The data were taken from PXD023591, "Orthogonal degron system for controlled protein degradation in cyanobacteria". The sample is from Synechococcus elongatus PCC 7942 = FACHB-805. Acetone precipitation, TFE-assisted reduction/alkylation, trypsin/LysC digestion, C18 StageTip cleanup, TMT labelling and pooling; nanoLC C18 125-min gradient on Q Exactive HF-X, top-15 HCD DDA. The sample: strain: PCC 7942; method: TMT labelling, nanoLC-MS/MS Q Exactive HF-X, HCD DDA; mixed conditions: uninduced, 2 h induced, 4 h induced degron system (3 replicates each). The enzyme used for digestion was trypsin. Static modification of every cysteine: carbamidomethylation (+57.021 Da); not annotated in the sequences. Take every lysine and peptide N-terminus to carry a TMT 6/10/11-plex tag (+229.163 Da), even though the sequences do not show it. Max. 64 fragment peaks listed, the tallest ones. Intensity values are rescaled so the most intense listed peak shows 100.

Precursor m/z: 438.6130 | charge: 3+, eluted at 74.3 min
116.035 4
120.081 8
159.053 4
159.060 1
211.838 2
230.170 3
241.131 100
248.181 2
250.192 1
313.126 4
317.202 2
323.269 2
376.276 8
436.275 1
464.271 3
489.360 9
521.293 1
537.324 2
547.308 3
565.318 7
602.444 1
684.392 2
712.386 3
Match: SFTFILK
Assignment confidence: almost certain, 99%
Calculated monoisotopic mass: 1312.8161 Da
Intensity explained: 30%
Neutral mass: 1312.817 Da
Stretches of unproven order: none
Peaks accounted for:
* 120.081 = immonium F
* 230.170 = whole tag
* 317.202 = b(1)
* 376.276 = y(1)
* 436.275 = a(2)
* 464.271 = b(2)
* 489.360 = y(2)
* 537.324 = a(3)
* 547.308 = b(3)-H2O
* 565.318 = b(3)
* 602.444 = y(3)
* 684.392 = a(4)
* 712.386 = b(4)